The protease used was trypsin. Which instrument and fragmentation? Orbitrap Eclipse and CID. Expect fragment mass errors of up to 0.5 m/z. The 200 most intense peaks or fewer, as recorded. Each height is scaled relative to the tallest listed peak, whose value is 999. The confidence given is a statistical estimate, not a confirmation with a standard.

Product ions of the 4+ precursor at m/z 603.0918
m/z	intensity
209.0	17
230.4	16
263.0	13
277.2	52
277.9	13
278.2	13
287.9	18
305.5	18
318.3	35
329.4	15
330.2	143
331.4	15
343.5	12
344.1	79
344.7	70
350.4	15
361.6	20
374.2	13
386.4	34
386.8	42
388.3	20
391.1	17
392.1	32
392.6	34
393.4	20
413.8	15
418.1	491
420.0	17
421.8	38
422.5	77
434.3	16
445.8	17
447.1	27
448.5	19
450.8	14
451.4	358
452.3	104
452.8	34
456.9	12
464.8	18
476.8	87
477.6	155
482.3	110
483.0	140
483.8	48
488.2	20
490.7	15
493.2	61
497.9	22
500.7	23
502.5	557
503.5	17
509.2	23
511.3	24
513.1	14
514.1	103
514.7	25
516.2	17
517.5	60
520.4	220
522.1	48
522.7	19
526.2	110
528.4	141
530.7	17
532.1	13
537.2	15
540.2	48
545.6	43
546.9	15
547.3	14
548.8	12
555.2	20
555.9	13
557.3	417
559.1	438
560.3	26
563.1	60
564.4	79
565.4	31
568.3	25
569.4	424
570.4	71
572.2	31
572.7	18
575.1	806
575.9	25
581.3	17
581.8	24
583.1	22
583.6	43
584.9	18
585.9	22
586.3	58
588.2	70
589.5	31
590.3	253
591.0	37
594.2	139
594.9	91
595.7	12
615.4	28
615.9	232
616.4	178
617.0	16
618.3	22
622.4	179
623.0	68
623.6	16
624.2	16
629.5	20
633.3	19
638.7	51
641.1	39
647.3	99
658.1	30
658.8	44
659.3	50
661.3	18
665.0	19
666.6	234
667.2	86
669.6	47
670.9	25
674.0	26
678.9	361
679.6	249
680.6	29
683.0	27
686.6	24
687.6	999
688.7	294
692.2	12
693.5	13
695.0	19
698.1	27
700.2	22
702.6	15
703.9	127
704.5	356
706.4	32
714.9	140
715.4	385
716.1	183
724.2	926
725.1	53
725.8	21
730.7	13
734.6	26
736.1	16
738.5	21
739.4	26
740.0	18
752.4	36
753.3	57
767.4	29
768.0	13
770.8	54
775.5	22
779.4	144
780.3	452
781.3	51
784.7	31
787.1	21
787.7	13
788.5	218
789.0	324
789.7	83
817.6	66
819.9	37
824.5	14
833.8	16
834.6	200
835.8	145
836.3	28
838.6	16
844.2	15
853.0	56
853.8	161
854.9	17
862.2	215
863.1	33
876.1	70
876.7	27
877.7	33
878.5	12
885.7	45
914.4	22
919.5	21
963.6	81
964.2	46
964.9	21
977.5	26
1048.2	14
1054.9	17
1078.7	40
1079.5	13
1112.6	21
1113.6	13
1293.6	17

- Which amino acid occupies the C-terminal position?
  The residue is lysine (K).

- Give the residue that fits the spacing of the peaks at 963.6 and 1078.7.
  A difference of 115.1 is observed; it matches aspartate (D), residue mass 115.0.

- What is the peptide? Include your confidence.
  - (+304.21)-LVGLFEDTNLC(+57.02)AIHAK(+304.21) (prob. 99%)

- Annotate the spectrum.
  451.4 is y1 +K(+304.21) | 330.2 is y3^2+ +HA | 502.5 is y6^2+ +C(+57.02)AI | 559.1 is y7^2+ +L | 615.9 is y8^2+ +N | 666.6 is y9^2+ +T | 724.2 is y10^2+ +D | 788.5 is y11^2+ +E | 526.2 is y11^3+ | 862.2 is y12^2+ +F | 575.1 is y12^3+ | 517.5 is b2 +(+304.21)-LV | 687.6 is b4 +GL | 834.6 is b5 +F | 963.6 is b6 +E | 1078.7 is b7 +D | 590.3 is b8^2+ +T | 647.3 is b9^2+ +N | 703.9 is b10^2+ +L | 418.1 is b5^2+ or b1 | 452.3 is y1 13C | 688.7 is b4 13C